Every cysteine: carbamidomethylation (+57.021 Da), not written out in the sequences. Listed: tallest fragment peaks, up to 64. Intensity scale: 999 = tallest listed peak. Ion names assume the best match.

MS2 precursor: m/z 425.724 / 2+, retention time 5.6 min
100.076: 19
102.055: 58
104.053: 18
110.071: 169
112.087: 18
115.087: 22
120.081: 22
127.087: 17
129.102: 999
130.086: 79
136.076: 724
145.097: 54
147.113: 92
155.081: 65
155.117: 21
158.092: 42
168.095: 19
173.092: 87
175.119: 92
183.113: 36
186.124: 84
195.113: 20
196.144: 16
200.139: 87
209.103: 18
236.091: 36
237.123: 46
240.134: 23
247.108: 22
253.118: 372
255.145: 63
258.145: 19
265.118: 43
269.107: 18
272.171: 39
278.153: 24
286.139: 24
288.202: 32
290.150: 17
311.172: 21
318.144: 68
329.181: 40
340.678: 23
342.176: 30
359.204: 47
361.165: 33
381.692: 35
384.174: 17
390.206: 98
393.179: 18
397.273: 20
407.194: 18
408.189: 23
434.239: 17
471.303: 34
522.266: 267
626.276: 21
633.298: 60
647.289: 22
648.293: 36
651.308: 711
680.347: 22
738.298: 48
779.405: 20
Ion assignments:
y1 +R	175.12
y2 +P	272.17
y3 +S	359.20
y4 +Y	522.27
y5 +E	651.31
y6 +K	779.41
y6^2+	390.21
b2 +AK	200.14
b3 +E	329.18
y1-NH3	158.09
y2-NH3	255.15
y3-NH3	342.18
y5-H2O	633.30
y6-NH3^2+	381.69
b2-NH3	183.11
b3-H2O	311.17
int KE-H2O	240.13
int KE	258.15
imm(E)	102.06
imm(R-NH3)	112.09
imm(Y)	136.08
Matches:
#1 AKEYSPR (0.99)
Modified residues: none | Theoretical neutral mass: 849.4345 Da | Share of listed intensity explained: 47% | Cleavages seen: 6 of 6 | Protein: Holocytochrome c-type synthase (HCCS, P53701) | Location: 189-195 | Taxon: Homo sapiens | Order taken from the database: none

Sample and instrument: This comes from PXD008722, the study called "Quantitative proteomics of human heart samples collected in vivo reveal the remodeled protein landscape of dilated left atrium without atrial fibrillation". The sample was sourced from Homo sapiens. Cleaved with trypsin. The measurements used Q Exactive as the mass spectrometer and HCD for fragmentation.